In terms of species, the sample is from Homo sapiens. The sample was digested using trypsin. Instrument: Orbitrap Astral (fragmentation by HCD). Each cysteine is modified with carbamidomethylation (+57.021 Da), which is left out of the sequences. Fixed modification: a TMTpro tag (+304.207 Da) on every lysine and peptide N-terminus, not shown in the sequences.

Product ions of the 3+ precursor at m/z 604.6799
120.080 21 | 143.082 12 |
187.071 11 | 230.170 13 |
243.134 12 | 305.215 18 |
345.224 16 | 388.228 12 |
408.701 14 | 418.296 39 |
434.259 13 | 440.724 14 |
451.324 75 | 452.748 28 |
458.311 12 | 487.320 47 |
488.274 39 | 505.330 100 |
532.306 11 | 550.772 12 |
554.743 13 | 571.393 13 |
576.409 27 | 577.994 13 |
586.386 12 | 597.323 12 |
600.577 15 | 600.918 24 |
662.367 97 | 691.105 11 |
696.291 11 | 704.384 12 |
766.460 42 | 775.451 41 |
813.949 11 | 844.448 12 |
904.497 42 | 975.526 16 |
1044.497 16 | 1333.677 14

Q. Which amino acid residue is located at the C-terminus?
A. Lysine (K)

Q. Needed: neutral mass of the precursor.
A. Computed: 1811.018 Da. Method: (m/z − 1.00728) × 3.

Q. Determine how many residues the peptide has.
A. Residues: 11.

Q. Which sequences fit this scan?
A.
1. ELDLEAADSLK: firm, 99%

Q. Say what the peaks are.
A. 451.324 y1, 766.460 y4, 434.259 b1, 662.367 b3, 775.451 b4, 904.497 b5, 975.526 b6, 305.215 whole tag

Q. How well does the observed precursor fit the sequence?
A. m/z calculated: 604.6797. Resulting error: +0.3 ppm.

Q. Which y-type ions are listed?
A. y1 and y4.

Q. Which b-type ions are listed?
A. b1, b3, b4, b5 and b6.